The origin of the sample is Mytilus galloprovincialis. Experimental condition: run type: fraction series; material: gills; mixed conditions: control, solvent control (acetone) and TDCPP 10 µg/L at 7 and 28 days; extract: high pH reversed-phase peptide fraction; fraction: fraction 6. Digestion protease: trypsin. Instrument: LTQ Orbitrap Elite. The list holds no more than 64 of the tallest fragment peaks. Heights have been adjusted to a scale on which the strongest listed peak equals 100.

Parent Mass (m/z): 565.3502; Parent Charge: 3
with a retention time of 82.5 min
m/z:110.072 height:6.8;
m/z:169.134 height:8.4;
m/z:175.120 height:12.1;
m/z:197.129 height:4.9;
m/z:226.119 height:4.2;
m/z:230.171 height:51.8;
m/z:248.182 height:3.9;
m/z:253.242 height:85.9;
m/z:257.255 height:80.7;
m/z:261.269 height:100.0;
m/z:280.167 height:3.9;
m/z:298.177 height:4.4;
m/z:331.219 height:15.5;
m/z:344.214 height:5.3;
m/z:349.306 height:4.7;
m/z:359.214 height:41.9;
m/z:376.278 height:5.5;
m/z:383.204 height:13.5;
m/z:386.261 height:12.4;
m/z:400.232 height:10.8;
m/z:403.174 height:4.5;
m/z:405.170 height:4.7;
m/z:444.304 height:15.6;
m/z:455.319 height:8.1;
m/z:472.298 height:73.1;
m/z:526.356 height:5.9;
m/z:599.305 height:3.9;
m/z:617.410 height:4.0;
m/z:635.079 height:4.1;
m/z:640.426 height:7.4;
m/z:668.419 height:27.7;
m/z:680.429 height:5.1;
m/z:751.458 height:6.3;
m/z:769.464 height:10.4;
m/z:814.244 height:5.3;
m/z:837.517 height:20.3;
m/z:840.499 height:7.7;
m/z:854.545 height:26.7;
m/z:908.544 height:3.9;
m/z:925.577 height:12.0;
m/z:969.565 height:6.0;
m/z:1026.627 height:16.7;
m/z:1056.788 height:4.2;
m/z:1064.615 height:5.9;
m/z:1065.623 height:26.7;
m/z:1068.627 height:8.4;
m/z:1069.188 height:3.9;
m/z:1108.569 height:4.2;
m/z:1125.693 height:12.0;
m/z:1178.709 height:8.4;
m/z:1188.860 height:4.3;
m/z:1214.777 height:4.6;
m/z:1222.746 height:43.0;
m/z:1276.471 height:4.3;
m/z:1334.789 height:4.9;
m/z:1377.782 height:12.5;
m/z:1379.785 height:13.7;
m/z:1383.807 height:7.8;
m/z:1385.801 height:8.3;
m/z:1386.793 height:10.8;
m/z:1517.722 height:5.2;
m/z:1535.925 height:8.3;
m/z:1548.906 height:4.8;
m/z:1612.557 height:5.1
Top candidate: [TMT6plex]-ELPVTAPK[TMT6plex]PQR
Assignment confidence: firm, 99%
Next best: none in contention
Modified residues: a TMT 6/10/11-plex tag on the N-terminus and a TMT 6/10/11-plex tag on K8; Elemental formula: C71[13C]8H134N18[15N]2O20; Monoisotopic mass: 1693.0292 Da; Error: -0.3 ppm; Cleavages seen: 8 of 10; Protein: Uncharacterized protein (MGAL_10B036537, A0A8B6CHD6); Neutral mass: 1693.029 Da
Peak annotations: 175.120 y1; 230.171 tag ion; 280.167 internal PVT-H2O; 298.177 internal PVT; 331.219 a1; 359.214 b1; 383.204 y3-NH3; 400.232 y3; 444.304 a2; 472.298 b2; 526.356 internal APK[TMT6plex]; 640.426 a4; 668.419 b4; 680.429 internal PK[TMT6plex]PQ; 751.458 b5-H2O; 769.464 b5; 837.517 y5-NH3; 840.499 b6; 854.545 y5; 908.544 y6-NH3; 925.577 y6; 1026.627 y7; 1125.693 y8; 1222.746 y9